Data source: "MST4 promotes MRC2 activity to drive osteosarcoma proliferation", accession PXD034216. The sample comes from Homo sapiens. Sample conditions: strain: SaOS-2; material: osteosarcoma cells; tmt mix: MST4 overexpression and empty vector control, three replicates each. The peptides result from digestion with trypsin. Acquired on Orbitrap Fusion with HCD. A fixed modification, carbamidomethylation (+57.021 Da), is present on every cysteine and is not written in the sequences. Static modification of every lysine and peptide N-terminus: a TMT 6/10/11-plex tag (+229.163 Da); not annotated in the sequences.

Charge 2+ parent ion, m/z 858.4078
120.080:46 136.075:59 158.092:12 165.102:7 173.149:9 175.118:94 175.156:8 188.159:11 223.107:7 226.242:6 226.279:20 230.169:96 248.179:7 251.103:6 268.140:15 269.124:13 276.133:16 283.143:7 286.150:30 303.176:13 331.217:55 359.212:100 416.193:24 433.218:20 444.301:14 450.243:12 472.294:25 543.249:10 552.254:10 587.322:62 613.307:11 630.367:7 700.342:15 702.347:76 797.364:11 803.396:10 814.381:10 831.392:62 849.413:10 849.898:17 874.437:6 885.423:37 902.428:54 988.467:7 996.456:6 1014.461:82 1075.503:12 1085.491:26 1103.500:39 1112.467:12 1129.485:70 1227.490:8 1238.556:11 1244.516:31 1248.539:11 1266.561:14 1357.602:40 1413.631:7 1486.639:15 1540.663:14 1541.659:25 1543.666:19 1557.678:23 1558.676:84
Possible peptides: {"EIDDEANSYFQR": "99%"}
Modified residues: only the fixed ones; Molecular formula: C71[13C]4H111N18[15N]O27; Theoretical neutral mass: 1714.8001 Da; Precursor mass error: +0.5 ppm; Explained intensity: 77%; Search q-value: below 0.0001; Source protein: CCR4-NOT transcription complex subunit 1 (CNOT1, A5YKK6); Position in protein: 843-854; Neutral mass: 1714.801 Da
Fragment matches: 175.118 y1+ | 303.176 y2+ | 450.243 y3+ | 613.307 y4+ | 700.342 y5+ | 814.381 y6+ | 885.423 y7+ | 1014.461 y8+ | 1129.485 y9+ | 1244.516 y10+ | 1357.602 y11+ | 359.212 b1+ | 472.294 b2+ | 587.322 b3+ | 702.347 b4+ | 831.392 b5+ | 902.428 b6+ | 1103.500 b8+ | 1266.561 b9+ | 1413.631 b10+ | 158.092 y1-NH3+ | 286.150 y2-NH3+ | 433.218 y3-NH3+ | 996.456 y8-H2O+ | 1112.467 y9-NH3+ | 1227.490 y10-NH3+ | 1085.491 b8-H2O+ | 331.217 a1+ | 444.301 a2+ | 803.396 a5+ | 874.437 a6+ | 1075.503 a8+ | 849.898 precursor-NH3++ | 223.107 internal SY-CO | 251.103 internal SY | 276.133 internal FQ | 120.080 immonium F | 136.075 immonium Y | 230.169 whole tag